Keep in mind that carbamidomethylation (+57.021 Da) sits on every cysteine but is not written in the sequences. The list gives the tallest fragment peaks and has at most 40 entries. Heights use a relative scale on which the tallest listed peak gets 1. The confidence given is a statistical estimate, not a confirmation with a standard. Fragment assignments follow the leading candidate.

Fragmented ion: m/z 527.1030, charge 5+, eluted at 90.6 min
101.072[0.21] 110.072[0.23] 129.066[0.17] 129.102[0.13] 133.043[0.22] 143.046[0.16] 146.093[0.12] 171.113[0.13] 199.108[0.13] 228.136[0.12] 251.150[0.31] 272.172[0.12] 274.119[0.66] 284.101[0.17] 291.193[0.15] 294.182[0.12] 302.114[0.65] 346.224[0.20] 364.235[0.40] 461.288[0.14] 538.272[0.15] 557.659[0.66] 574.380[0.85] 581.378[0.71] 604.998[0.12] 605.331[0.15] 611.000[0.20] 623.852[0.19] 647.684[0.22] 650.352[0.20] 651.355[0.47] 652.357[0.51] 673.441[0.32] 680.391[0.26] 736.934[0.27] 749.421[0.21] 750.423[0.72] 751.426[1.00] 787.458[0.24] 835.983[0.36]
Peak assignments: imm. Q = 101.072 | imm. H = 110.072 | imm. C(cam) = 133.043 | int(PT-CO) = 171.113 | int(PT) = 199.108 | int(VQ) = 228.136 | b2 = 251.150 | y2 = 272.172 | y5 2+ = 291.193 | b3-H2O = 346.224 | b3 = 364.235 | b4 = 461.288 | y15 3+ = 557.659 | y5 = 581.378 | y16 3+ = 611.000 | y11 2+ = 623.852 | b6 = 673.441 | y12 2+ = 680.391 | y13 2+ = 736.934 | y14 2+ = 787.458 | y15 2+ = 835.983
Proposed peptide: HLLPLVQCPTLIVHGEKDPLVPR
Chance of being right: 99%
Modified residues: only the fixed ones
Elemental formula: C120H199N33O31S
Theoretical neutral mass: 2630.4730 Da
Explained intensity: 45%
Bonds covered: 12 of 22
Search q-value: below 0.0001
Protein's organism: Mus musculus
Measured neutral mass: 2630.479 Da

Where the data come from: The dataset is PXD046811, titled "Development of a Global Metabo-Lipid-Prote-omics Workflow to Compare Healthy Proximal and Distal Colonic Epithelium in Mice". Source organism: Mus musculus. Sample conditions: genotype: wild type; health: healthy. Protein digestion was performed with trypsin. Data were collected with HCD fragmentation on Q Exactive HF-X.